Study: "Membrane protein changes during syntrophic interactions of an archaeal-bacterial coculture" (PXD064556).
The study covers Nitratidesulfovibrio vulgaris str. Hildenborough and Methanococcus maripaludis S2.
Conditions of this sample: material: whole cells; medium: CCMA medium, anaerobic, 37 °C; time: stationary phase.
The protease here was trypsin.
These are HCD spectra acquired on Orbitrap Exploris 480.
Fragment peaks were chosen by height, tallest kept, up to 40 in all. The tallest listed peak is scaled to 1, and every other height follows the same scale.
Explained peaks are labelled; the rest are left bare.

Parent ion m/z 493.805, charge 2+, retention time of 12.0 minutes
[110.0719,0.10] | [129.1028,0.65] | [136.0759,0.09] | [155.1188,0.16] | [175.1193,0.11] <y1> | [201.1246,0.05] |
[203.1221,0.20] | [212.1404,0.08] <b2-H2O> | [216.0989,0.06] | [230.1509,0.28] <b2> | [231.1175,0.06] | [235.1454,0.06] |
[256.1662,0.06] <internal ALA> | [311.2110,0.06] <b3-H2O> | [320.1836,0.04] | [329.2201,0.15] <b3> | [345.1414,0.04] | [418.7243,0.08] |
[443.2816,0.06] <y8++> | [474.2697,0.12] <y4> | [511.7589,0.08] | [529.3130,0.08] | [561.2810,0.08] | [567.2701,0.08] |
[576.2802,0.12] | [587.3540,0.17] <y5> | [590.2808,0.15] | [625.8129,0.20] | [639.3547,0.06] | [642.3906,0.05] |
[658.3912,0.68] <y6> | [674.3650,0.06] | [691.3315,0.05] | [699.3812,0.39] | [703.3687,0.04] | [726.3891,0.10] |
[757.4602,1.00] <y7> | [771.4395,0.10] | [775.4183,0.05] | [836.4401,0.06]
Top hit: TKVALAVER (prob. 0.99)
Mods: none
Molecular formula: C43H79N13O13
Matched intensity: 45%
Backbone bonds with an ion: 6 of 8
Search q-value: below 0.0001
Organism: Nitratidesulfovibrio vulgaris
Neutral mass: 985.595 Da
Order not fixed by the main ion series: A6-E8